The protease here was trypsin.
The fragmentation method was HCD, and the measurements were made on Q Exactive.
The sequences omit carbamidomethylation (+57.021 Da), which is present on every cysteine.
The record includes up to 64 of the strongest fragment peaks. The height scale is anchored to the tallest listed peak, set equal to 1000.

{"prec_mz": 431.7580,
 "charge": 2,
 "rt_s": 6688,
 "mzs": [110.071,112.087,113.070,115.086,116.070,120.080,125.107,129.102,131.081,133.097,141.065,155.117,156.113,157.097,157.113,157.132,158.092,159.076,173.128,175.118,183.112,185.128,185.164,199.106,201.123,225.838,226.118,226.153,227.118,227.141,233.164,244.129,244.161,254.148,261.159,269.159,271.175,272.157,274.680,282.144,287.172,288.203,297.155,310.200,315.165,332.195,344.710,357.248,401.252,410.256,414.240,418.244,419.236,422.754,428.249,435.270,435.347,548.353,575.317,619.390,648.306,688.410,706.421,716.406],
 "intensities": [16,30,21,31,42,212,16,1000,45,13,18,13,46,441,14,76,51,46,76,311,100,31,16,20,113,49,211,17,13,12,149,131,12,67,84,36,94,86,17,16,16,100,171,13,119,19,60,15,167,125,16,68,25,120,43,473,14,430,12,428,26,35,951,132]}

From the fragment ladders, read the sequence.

Precursor: m/z 431.7580; charge: 2+; neutral mass: 861.501 Da.

For the y series, read from the C-terminus and start from water plus a proton (19.018):
y1 175.118: +156.100 = R
y2 288.203: +113.085 = L/I
y3 435.270: +147.067 = F
y4 548.353: +113.083 = L/I
y5 619.390: +71.037 = A
y6 706.421: +87.031 = S
The whole peptide (MH+) lies 156.09 above the last y ion, matching maybe R, or G + V; order not shown

The b ions, taken from the N-terminus, build up from a proton (1.007):
b(n) 157.097: +156.090 = maybe R, or G + V; order not shown
b(n) 244.129: +87.032 = S
b(n) 315.165: +71.036 = A
b(n) 428.249: +113.084 = L/I
b(n) 575.317: +147.068 = F
Last b ion to MH+ minus water: 269.18 = maybe L/I + R; order not shown

What the steps support is [156.090]SALFLR; they leave the rest open. Mass does not tell L from I, so L stands for either.

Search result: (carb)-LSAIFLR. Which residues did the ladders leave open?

- (carb)-L: calculated 156.090, observed 156.090
The whole peptide comes to 861.507 Da, against 861.501 measured.

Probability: 0.90
Peaks accounted for: [(175.12, "y1"), (288.20, "y2"), (435.27, "y3"), (548.35, "y4"), (274.68, "y4^2+"), (619.39, "y5"), (310.20, "y5^2+"), (706.42, "y6"), (157.10, "b1"), (244.13, "b2"), (315.17, "b3"), (428.25, "b4"), (575.32, "b5"), (158.09, "y1-NH3"), (271.18, "y2-NH3"), (418.24, "y3-NH3"), (344.71, "y6-H2O^2+"), (226.12, "b2-H2O"), (297.16, "b3-H2O"), (129.10, "a1"), (287.17, "a3"), (422.75, "precursor-H2O^2+"), (131.08, "internal SA-CO"), (141.07, "internal SA-H2O"), (157.13, "internal AI-CO"), (159.08, "internal SA"), (185.13, "internal AI"), (233.16, "internal IF-CO"), (254.15, "internal SAI-H2O"), (261.16, "internal IF"), (272.16, "internal SAI"), (332.20, "internal AIF"), (112.09, "immonium R-NH3"), (120.08, "immonium F")]